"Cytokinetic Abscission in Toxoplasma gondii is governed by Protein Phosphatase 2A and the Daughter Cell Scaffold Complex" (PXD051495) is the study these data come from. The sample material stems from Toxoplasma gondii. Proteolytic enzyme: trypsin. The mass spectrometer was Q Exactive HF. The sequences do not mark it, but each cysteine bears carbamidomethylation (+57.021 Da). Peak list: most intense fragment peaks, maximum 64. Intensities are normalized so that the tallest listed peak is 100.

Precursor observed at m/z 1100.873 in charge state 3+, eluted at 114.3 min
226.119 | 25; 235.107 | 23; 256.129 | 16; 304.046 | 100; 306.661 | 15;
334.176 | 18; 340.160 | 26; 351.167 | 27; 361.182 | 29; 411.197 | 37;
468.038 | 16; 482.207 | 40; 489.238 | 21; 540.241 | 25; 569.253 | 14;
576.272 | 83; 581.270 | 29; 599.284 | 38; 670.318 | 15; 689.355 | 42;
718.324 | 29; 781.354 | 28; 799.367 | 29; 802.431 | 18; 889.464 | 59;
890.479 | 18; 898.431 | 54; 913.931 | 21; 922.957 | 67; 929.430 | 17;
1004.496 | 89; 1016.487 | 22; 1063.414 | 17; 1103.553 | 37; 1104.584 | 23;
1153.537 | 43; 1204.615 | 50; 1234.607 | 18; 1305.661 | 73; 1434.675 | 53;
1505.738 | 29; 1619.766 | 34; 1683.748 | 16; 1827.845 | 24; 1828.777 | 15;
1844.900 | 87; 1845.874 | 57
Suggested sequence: EPAAMVEAVTATVWPQNAETTVDSLLSQGER, confident
Mods: none
Calculated monoisotopic mass: 3299.5980 Da
Share of listed intensity explained: 62%
Backbone bonds with an ion: 15 of 30
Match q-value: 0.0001
Neutral mass: 3299.597 Da
Order taken from the database: E1-V6, E7-A8, T10-W14, P15-Q16, A18-E19, T21-V22, G29-R31
Explained peaks: 226.119 [int(PQ)]; 340.160 [int(PQN)]; 351.167 [b4-H2O]; 361.182 [y3]; 411.197 [int(PQNA)]; 482.207 [b5-H2O]; 489.238 [y4]; 540.241 [int(PQNAE)]; 576.272 [y5]; 581.270 [b6-H2O]; 599.284 [b6]; 689.355 [y6]; 781.354 [b8-H2O]; 799.367 [b8]; 802.431 [y7]; 889.464 [y8]; 898.431 [b9]; 922.957 [y17^2]; 1004.496 [y9]; 1204.615 [y11]; 1305.661 [y12]; 1505.738 [y14]; 1619.766 [y15]; 1844.900 [y17]